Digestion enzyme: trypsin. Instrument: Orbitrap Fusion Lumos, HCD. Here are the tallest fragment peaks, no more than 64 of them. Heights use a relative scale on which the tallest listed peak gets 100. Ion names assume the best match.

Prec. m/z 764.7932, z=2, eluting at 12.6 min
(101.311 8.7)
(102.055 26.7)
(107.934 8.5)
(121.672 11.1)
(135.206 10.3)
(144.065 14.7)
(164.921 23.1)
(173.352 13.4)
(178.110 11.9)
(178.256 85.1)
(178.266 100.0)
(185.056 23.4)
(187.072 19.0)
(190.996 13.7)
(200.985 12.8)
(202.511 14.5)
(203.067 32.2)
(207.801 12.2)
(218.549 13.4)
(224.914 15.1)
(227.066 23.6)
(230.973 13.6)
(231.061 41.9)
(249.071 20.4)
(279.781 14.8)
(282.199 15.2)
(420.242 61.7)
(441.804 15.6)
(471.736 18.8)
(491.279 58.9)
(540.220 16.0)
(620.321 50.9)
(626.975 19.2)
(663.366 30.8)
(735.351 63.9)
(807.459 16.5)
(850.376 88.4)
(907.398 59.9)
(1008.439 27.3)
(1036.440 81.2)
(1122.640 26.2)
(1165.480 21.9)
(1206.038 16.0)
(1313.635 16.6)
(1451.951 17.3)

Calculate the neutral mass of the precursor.
1527.572 Da, found by subtracting 1.00728 from the m/z and multiplying the difference by 2.

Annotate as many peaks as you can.
immonium E at 102.055; internal GE at 187.072; y2-H2O at 231.061; y2 at 249.071; b1 at 420.242; b2 at 491.279; b3 at 620.321; b4 at 735.351; b5 at 850.376; b6 at 907.398; a7 at 1008.439; b7 at 1036.440; b8 at 1165.480

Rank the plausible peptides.
[+304.2071]-DAEDDGEEDDD (firm)